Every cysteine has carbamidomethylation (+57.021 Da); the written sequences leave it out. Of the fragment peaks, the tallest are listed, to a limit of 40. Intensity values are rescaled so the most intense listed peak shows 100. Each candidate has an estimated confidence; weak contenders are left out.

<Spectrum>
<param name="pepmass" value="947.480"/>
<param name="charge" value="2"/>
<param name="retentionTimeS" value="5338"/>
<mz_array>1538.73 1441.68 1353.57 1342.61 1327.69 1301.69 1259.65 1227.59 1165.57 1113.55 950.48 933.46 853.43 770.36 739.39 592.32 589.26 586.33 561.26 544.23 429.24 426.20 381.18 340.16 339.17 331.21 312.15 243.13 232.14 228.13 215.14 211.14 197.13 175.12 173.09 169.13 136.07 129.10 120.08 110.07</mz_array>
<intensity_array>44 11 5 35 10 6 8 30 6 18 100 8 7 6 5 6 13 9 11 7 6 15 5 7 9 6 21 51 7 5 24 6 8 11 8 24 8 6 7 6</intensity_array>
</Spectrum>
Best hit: LEIPVDNYPNFNFVGR
Estimated probability: 0.99
Modifications: none; Share of listed intensity explained: 79%; Bond coverage: 13 of 15; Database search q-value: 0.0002; Neutral mass: 1892.945 Da
Explained peaks:
| m/z | ion |
|---|---|
| 175.12 | y1 |
| 232.14 | y2 |
| 331.21 | y3 |
| 592.32 | y5 |
| 739.39 | y6 |
| 853.43 | y7 |
| 950.48 | y8 |
| 1113.55 | y9 |
| 1227.59 | y10 |
| 1342.61 | y11 |
| 1441.68 | y12 |
| 1538.73 | y13 |
| 243.13 | b2 |
| 933.46 | y8-NH3 |
| 215.14 | a2 |
| 169.13 | int. PV-CO |
| 197.13 | int. PV |
| 211.14 | int. IP |
| 312.15 | int. PVD |
| 426.20 | int. PVDN |
| 589.26 | int. PVDNY |
| 120.08 | immonium F |
| 136.07 | immonium Y |

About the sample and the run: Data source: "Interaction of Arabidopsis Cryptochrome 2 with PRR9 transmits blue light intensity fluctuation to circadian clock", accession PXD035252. Source species: Arabidopsis thaliana. Experimental condition: genotype: PRR9:PRR9-GFP transgenic; material: seedlings; treatment: blue light 40 µmol m-2 s-1; time: 5 h blue light from ZT0 (ZT5); medium: MS medium with 3% sucrose; extract: GFP-Trap immunoprecipitation of PRR9-GFP, on-bead trypsin digest. Cleaved with trypsin. Mass spectrometer Orbitrap Fusion Lumos, fragmentation HCD.